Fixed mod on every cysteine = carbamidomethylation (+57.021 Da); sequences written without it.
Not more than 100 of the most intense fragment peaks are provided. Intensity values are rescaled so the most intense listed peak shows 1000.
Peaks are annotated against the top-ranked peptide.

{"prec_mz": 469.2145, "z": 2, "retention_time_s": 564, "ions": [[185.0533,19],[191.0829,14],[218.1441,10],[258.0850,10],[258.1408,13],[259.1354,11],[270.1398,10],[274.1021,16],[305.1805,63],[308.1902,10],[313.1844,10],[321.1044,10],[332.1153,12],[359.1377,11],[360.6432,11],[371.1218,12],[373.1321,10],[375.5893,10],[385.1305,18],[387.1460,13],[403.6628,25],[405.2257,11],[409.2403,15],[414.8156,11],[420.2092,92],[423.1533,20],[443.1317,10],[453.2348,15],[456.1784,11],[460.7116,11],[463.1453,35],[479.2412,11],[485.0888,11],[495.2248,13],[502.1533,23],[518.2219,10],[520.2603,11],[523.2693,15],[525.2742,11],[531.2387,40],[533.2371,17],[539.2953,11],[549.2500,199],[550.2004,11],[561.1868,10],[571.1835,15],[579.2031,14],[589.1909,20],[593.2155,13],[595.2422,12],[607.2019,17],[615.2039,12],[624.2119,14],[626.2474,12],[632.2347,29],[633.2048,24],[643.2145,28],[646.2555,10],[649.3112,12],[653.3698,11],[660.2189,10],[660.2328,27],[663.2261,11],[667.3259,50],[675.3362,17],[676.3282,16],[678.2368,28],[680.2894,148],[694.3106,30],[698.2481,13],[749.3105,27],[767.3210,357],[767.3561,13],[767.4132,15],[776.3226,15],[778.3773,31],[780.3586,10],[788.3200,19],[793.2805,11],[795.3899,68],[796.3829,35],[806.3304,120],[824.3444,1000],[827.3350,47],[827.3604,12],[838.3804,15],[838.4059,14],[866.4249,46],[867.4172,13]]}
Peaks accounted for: 305.1805: y3, 420.2092: y4, 549.2500: y5, 680.2894: y6, 767.3210: y7, 824.3444: y8, 258.1408: b3, 518.2219: b5, 531.2387: y5-H2O, 749.3105: y7-H2O, 806.3304: y8-H2O, 274.1021: int. DSA, 463.1453: int. SMED
Candidates, best first:
* IGSMEDSAK	99%
PTMs: none
Calculated mass: 936.4222 Da
Intensity explained: 62%
Bonds covered: 6 of 8
Source protein: Claudin-18 (CLDN18, P56856)
Location: 106-114
Species: Homo sapiens
Neutral mass: 936.414 Da
Order not shown by the fragments: S7-K9
Another precursor seems to contribute: AAQEEYVK, charge 2, m/z 469.23; its peaks: 409.2403: y3, 667.3259: y5, 795.3899: y6, 866.4249: y7

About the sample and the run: Sample from Homo sapiens. Sample conditions: material: esophagogastric junction tissue. The proteins had been digested by trypsin. Acquisition was done on autoflex.